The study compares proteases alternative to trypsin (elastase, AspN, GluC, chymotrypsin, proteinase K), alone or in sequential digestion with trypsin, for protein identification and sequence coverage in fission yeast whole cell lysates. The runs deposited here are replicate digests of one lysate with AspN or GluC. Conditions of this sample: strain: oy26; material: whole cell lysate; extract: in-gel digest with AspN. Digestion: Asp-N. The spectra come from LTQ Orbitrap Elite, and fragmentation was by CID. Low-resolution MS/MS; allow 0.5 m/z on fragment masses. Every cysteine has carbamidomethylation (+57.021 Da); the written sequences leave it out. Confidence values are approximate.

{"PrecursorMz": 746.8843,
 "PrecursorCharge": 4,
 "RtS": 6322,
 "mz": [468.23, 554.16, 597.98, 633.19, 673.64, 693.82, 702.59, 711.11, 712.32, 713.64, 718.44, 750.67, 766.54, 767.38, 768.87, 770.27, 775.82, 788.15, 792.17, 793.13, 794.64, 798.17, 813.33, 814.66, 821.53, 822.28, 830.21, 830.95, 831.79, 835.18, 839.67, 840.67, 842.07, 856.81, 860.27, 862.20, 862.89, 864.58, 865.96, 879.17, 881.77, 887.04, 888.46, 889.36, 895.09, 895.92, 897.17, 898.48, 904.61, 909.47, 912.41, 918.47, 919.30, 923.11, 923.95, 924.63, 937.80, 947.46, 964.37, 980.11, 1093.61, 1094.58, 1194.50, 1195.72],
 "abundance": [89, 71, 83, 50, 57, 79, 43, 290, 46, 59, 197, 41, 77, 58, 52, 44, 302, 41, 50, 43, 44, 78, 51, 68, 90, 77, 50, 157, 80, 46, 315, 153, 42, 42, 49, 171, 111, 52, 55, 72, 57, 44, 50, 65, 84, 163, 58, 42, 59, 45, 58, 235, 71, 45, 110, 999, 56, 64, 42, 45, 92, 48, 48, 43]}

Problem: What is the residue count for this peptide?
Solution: Residue count: 26.

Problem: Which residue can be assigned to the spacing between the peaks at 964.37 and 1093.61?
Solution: Here the gap is 129.24, a match for glutamate (E) with its residue mass of 129.04.

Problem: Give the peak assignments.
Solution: y4 at 468.23; b10(2+) or y16(3+) at 597.98; y13(2+) at 711.11; b12(2+) at 718.44; y14(2+) at 775.82; y7-NH3 at 821.53; y15(2+) at 839.67; y22(3+) at 862.20; y23(3+) at 895.09; y16(2+) at 895.92; y8 at 909.47; y24(3+) or b16(2+) at 924.63; b8 at 964.37; b9 at 1093.61; b9+i at 1094.58; b10 at 1194.50

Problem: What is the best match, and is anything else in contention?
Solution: DVSVFRMEETLQEGVKNIARVDGTYK (almost certain, 99%)

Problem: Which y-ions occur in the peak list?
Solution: y4, y8, y13, y14, y15, y16, y22 and y23.

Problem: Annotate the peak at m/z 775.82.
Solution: The peak at m/z 775.82 is the ion y14(2+), which here means the last 14 residues (EGVKNIARVDGTYK), charge 2+.